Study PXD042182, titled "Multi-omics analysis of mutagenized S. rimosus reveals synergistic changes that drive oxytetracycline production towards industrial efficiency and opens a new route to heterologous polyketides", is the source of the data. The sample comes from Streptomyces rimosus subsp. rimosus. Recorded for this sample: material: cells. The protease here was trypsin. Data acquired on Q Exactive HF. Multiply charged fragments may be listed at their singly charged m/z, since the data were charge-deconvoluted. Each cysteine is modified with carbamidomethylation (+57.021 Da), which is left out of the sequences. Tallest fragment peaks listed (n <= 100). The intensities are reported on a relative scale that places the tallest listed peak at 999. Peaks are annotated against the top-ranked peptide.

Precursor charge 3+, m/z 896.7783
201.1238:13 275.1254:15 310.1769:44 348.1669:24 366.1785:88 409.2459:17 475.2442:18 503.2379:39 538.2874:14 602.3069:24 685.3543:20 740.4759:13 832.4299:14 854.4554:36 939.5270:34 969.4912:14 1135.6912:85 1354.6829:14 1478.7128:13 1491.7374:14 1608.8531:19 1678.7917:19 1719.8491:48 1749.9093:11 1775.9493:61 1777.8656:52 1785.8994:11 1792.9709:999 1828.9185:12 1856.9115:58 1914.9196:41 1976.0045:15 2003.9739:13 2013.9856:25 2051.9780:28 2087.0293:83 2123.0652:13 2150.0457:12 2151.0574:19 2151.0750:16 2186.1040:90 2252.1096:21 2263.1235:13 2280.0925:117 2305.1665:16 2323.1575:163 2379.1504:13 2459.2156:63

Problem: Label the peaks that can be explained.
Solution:
- 310.1769: y2 +YK
- 409.2459: y3 +V
- 538.2874: y4 +E
- 685.3543: y5 +F
- 832.4299: y6 +F
- 969.4912: y7 +H
- 1608.8531: y12
- 2087.0293: y16
- 2186.1040: y17 +V
- 2323.1575: y18 +H
- 366.1785: b3 +DIH
- 503.2379: b4 +H
- 602.3069: b5 +V
- 1478.7128: b12
- 1719.8491: b14 +IQ
- 1856.9115: b15 +H
- 2003.9739: b16 +F
- 2151.0574: b17 +F
- 2280.0925: b18 +E
- 2379.1504: b19 +V
- 2305.1665: y18-18
- 348.1669: b3-18
- 201.1238: a2
- 475.2442: a4
- 1828.9185: a15
- 2123.0652: a17
- 2252.1096: a18

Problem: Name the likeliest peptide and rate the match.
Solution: DIHHVSEFDRLEIQHFFEVYK (99%)

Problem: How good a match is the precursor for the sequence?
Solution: Error in ppm: -0.1 (calculated m/z 896.7784).

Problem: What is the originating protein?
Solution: Inorganic pyrophosphatase (ppa, A0ABY3Z654), residues 107 to 127.